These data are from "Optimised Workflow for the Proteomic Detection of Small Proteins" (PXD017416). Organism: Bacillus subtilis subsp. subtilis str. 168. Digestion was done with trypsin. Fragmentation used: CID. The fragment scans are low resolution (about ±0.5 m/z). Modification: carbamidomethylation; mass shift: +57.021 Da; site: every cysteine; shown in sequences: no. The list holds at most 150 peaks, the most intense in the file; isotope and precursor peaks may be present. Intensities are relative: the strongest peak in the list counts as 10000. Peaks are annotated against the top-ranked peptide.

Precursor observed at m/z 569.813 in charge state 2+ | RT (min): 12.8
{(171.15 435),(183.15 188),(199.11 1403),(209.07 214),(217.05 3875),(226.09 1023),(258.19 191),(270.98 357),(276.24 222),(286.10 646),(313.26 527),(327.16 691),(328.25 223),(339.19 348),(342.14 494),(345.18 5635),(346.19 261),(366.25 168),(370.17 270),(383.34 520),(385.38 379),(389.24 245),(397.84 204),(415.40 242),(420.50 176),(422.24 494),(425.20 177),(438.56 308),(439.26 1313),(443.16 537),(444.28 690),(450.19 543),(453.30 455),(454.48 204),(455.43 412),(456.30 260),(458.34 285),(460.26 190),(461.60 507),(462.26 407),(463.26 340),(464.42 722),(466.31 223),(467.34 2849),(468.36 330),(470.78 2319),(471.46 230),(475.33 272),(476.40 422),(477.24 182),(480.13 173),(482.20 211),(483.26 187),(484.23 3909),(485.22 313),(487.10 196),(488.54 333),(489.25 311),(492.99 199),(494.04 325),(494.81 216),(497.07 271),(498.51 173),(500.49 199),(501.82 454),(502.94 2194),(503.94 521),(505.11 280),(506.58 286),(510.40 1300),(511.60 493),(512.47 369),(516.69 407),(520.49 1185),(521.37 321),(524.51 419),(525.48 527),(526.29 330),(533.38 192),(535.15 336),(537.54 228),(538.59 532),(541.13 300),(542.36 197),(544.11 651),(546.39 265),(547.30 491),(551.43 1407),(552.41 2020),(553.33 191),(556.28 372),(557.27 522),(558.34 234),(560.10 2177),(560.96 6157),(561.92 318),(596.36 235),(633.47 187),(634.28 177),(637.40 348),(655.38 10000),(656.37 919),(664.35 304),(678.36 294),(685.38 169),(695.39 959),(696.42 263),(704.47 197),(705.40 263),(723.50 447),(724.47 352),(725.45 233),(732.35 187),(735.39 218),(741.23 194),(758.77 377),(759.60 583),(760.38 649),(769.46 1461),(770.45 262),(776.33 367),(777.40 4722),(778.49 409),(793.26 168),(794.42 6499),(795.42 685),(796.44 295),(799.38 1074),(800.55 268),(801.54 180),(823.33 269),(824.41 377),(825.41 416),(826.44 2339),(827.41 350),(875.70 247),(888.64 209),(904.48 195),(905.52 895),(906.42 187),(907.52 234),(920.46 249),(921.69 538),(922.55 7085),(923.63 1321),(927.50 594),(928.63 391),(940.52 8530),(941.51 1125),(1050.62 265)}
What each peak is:
m/z 217.05: y2
m/z 345.18: y3
m/z 444.28: y4
m/z 655.38: y6
m/z 769.46: y7
m/z 826.44: y8
m/z 940.52: y9
m/z 470.78: y9(2+)
m/z 520.49: y10(2+)
m/z 199.11: b2
m/z 313.26: b3
m/z 370.17: b4
m/z 484.23: b5
m/z 695.39: b7
m/z 794.42: b8
m/z 922.55: b9
m/z 510.40: b10(2+)
m/z 327.16: y3-H2O
m/z 637.40: y6-H2O
m/z 466.31: b5-H2O
m/z 678.36: b7-NH3
m/z 777.40: b8-NH3
m/z 905.52: b9-NH3
m/z 171.15: a2
m/z 560.96: parent-H2O(2+)
m/z 485.22: b5+i
m/z 656.37: y6+i
m/z 696.42: b7+i
m/z 770.45: y7+i
m/z 778.49: b8-NH3+i
m/z 795.42: b8+i
m/z 827.41: y8+i
m/z 906.42: b9-NH3+i
m/z 923.63: b9+i
m/z 941.51: y9+i
Candidate: VVNGNPNVKPT (confident, 99%)
Modifications: none
Monoisotopic mass: 1137.6142 Da
Share of listed intensity explained: 62%
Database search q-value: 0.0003
From protein: Catabolite control protein A (ccpA, P25144)
Taxon: Bacillus subtilis
Cleavage: one end was not made by the enzyme